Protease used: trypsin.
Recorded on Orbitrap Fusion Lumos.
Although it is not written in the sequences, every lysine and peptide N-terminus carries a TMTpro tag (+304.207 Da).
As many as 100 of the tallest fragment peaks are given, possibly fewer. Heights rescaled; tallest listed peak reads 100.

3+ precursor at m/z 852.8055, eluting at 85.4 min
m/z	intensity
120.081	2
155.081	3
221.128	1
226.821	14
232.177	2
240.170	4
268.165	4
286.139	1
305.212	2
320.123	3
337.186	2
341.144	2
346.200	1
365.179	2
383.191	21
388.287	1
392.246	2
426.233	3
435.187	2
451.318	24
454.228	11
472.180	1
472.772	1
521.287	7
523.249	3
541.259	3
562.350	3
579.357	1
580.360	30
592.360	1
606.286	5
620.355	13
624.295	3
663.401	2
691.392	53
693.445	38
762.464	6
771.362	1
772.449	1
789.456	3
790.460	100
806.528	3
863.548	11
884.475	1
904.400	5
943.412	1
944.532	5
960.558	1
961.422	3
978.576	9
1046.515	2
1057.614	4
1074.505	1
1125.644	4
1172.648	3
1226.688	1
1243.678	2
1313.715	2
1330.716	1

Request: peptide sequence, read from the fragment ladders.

Precursor (3+) at m/z 852.8055: neutral mass 2555.395 Da.

From a start of water plus a proton (19.018), the y ions read from the C-terminal end:
y1 451.318: +432.300 = K(+304.21)
y2 580.360: +129.042 = maybe E
y3 693.445: +113.085 = L/I
y4 806.528: +113.083 = L/I
y5 863.548: +57.020 = G
y6 978.576: +115.028 = D
y7 1125.644: +147.068 = F
y8 1226.688: +101.044 = T
y9 1313.715: +87.027 = S
MH+ - last y ion: 1242.69 = a gap, not read here

Stepping through the b ions from the N-terminus, beginning from a proton (1.007):
b1 392.246: +391.239 = S with the terminal +304.21
b2 521.287: +129.041 = E
b3 620.355: +99.068 = V
b4 691.392: +71.037 = A
b5 790.460: +99.068 = V
b7 944.532: +154.072 = a gap that fits G + P (order open)
b8 1057.614: +113.082 = L/I
b9 1172.648: +115.034 = D
b10 1243.678: +71.030 = A
b11 1330.716: +87.038 = S

These steps get as far as SEVAV[gap 154.072]LDASTFDGLL[gap 129.042]K, leaving the gaps open. Read L as L or I.

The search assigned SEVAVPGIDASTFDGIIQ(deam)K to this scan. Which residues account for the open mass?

154.072 Da is PG, whose residues add up to 154.074.
129.042 Da is Q(deam), whose residues add up to 129.043.
Total: 2555.398 Da calculated, 2555.395 Da from the precursor.

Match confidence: high, 99%
Ions assigned:
y1+ +K 451.318
y2+ +Q(deam) 580.360
y3+ +I 693.445
y4+ +I 806.528
y5+ +G 863.548
y6+ +D 978.576
y7+ +F 1125.644
y8+ +T 1226.688
y9+ +S 1313.715
b1+ +S 392.246
b2+ +E 521.287
b3+ +V 620.355
b4+ +A 691.392
b5+ +V 790.460
b7+ +PG 944.532
b8+ +I 1057.614
b9+ +D 1172.648
b10+ +A 1243.678
b11+ +S 1330.716
y2-H2O+ 562.350
y6-H2O+ 960.558
b5-H2O+ 772.449
a3+ 592.360
a4+ 663.401
a5+ 762.464
internal PG 155.081
internal AVP 268.165
internal GID 286.139
internal FDG 320.123
internal PGID 383.191
internal PGIDA 454.228
internal PGIDAS 541.259
immonium F 120.081
tag ion 305.212